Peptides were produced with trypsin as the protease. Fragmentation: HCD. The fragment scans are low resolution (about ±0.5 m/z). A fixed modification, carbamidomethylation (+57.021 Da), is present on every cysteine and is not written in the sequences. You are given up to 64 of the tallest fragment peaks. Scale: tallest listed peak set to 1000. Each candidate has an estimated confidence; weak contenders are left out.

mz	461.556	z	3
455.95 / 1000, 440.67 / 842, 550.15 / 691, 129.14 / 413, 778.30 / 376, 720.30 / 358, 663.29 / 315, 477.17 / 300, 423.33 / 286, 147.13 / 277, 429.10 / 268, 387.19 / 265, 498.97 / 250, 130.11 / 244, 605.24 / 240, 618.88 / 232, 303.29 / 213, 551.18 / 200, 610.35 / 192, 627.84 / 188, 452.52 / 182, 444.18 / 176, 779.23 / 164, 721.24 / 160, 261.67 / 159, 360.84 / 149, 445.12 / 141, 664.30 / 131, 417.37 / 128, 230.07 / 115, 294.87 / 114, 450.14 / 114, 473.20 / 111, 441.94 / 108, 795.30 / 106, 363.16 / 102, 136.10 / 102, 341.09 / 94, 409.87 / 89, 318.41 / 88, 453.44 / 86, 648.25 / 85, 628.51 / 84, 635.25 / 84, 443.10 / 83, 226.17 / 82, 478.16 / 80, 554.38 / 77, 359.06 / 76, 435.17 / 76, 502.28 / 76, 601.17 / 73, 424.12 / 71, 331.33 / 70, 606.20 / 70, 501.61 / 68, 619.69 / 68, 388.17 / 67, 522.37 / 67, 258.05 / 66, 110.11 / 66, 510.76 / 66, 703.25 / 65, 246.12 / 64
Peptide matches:
1) DRDYLDKNSEK (99%)
Molecular formula: C57H91N17O23 | Explained intensity: 49% | Neutral mass: 1381.646 Da
Peak identities: y1 147.13, y3 363.16, y4 477.17, y5 605.24, y5 2+ 303.29, y6 720.30, y6 2+ 360.84, y7 2+ 417.37, y8 2+ 498.97, b3 387.19, b4 550.15, b5 663.29, b6 778.30, b8 2+ 510.76, b9 2+ 554.38, b10 2+ 618.88, y1-H2O 129.14, y2-H2O 258.05, y6-NH3 703.25, a3 359.06, Y immonium 136.10, b3 M+1 388.17, y4 M+1 478.16, b4 M+1 551.18, y5 M+1 606.20, b5 M+1 664.30, y6 M+1 721.24, b6 M+1 779.23